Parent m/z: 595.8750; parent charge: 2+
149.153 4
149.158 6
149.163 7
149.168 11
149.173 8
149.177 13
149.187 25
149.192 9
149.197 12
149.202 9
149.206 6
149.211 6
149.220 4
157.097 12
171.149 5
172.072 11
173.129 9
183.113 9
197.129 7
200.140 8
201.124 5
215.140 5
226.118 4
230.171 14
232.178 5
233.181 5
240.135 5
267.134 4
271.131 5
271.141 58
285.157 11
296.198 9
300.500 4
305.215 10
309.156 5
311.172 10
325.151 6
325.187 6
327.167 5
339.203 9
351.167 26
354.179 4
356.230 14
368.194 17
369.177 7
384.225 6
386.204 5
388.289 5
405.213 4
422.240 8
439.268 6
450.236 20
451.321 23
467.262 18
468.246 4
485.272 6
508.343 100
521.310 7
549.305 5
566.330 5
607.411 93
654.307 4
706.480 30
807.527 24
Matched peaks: 508.343 y2, 607.411 y3, 271.141 b3, 706.480 y4, 807.527 y5, 451.321 y1, 467.262 b5-18, 356.230 a4, 157.097 b2, 285.157 GNL internal, 172.072 GN internal, 305.215 whole tag, 173.129 TV-28 internal, 183.113 TV-18 internal, 197.129 LT-18 internal, 485.272 b5, 384.225 b4, 566.330 b6-18, 215.140 LT internal, 386.204 GNLT internal, 201.124 TV internal, 468.246 b5-17
Proposed peptide: VGNLTVVGK(+304.21)
Chance of being right: 0.99
Mods: a TMTpro tag on K9 | Formula: C47[13C]7H96N12[15N]2O15 | Share of listed intensity explained: 58% | Cleavages seen: 7 of 8 | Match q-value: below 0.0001 | Species: Mus musculus | Measured neutral mass: 1189.735 Da

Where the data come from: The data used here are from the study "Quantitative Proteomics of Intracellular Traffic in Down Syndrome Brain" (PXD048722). Sample origin: Mus musculus. The study asks whether chronic fluoxetine treatment in young adulthood changes the synaptic proteome of the cerebral cortex in the Ts65Dn Down syndrome mouse model compared with euploid littermates. Male trisomic and euploid mice received fluoxetine or water from 28 to 88 days of age (4 per group), and synaptic fractions were compared by multiplexed quantitative proteomics. The sample: strain: Ts65Dn x B6C3F1 offspring; material: cerebral cortex synaptic fraction; extract: Triton-insoluble synaptic fraction. For digestion, trypsin was used. Measurements were performed with Orbitrap Fusion as the instrument.